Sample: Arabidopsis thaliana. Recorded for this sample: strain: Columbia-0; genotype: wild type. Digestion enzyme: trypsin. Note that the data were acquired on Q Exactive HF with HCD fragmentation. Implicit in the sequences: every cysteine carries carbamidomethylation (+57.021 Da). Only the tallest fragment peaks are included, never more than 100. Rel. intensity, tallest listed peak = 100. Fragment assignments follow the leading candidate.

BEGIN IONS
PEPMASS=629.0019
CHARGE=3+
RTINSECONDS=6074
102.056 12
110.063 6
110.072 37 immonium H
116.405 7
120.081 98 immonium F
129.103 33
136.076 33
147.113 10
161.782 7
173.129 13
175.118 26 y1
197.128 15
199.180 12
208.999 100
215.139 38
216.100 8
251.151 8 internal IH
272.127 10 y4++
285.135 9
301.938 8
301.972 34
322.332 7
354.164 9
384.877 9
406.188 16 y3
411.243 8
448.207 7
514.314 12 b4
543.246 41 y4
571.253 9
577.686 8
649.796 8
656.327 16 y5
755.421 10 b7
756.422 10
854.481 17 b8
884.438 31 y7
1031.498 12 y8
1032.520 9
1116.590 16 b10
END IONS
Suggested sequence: RLPFPGSVFDLIHCAR (firm)
Modified residues: only the fixed ones
Elemental formula: C86H133N25O21S
Monoisotopic mass: 1883.9829 Da
Precursor error: +0.5 ppm
Explained intensity: 45%
Backbone bonds with an ion: 9 of 15
Residues the ladder does not order: R1-F4, P5-S7, C14-A15